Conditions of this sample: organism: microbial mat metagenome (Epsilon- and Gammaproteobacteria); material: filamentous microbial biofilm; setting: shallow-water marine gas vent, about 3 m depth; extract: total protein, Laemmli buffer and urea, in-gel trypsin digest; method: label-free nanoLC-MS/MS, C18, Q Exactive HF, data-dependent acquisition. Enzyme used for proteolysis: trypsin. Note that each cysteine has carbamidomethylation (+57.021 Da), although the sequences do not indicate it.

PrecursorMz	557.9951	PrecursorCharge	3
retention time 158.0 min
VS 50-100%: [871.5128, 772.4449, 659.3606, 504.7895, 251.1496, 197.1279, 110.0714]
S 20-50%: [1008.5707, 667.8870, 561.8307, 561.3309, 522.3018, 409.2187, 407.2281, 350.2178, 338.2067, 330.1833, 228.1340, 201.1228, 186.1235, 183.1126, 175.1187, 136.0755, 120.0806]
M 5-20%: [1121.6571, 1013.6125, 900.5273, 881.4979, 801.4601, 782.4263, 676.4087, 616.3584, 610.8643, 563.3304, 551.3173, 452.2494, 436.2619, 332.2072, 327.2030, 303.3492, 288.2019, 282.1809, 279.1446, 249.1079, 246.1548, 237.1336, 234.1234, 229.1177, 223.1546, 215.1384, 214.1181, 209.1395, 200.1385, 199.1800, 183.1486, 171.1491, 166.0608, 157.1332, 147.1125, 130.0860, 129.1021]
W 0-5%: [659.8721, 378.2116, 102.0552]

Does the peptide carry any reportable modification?
Yes, cyclisation to pyroglutamate on the N-terminus.

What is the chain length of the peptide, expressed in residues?
14 residues long.

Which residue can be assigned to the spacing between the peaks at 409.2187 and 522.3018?
The gap is 113.0831, which matches leucine or isoleucine (L/I), residue mass 113.0841.

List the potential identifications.
(-17.03)-QLLNVLHVIHLYAR
ID confidence: near certain

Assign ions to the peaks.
{"imm. H": 110.07, "imm. Y": 136.08, "y1": 175.12, "internal-NV-28": 186.12, "a2": 197.13, "internal-LN-28": 200.14, "internal-HV-28": 209.14, "internal-NV": 214.12, "internal-LH-28": 223.15, "internal-LN": 228.13, "internal-HV": 237.13, "y2": 246.15, "internal-LH": 251.15, "internal-LNV": 327.20, "y5^2": 330.18, "b3": 338.21, "internal-VLH": 350.22, "y6-17^2": 378.21, "y3": 409.22, "y7^2": 436.26, "b4": 452.25, "y8^2": 504.79, "y4": 522.30, "b5": 551.32, "y9^2": 561.33, "y9^2 isotope": 561.83, "y10^2": 610.86, "y5": 659.36, "y11^2": 667.89, "y6": 772.44, "b7": 801.46, "y7": 871.51, "b8": 900.53, "y8": 1008.57, "b9": 1013.61, "y9": 1121.66}

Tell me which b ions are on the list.
b3, b4, b5, b7, b8 and b9.